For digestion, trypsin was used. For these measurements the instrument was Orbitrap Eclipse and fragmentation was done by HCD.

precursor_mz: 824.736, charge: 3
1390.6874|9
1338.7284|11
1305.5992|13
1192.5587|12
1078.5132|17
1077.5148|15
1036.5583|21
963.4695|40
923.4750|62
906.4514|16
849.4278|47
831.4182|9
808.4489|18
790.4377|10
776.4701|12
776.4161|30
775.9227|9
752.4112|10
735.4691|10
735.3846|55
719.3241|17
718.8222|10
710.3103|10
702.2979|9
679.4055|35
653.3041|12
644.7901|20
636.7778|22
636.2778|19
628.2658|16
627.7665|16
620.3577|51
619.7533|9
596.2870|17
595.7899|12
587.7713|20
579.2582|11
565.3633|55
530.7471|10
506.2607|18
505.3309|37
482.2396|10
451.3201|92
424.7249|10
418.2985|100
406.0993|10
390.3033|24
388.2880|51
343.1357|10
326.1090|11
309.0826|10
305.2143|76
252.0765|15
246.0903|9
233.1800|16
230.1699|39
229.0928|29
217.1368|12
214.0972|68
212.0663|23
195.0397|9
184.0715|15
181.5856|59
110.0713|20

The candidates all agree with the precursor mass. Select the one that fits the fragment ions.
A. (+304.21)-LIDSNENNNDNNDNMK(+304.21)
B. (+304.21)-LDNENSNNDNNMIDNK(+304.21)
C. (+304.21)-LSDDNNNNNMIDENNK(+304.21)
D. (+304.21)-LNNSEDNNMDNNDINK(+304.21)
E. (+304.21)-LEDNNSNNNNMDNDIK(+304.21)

C fits best. Matching b and y ions: 2 for A, 4 for B, 14 for C, 3 for D and 3 for E.

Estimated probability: 0.99
Annotated peaks:
NN internal: 229.0928
NM internal: 246.0903
tag ion: 305.2143
NNN internal: 343.1357
a1: 390.3033
b1: 418.2985
y1: 451.3201
b2: 505.3309
y2: 565.3633
b3: 620.3577
y3: 679.4055
b4: 735.3846
y4-H2O: 790.4377
y4: 808.4489
b5-H2O: 831.4182
b5: 849.4278
y5-NH3: 906.4514
y5: 923.4750
b6: 963.4695
y6: 1036.5583
b7: 1077.5148
b7 isotope: 1078.5132
b9: 1305.5992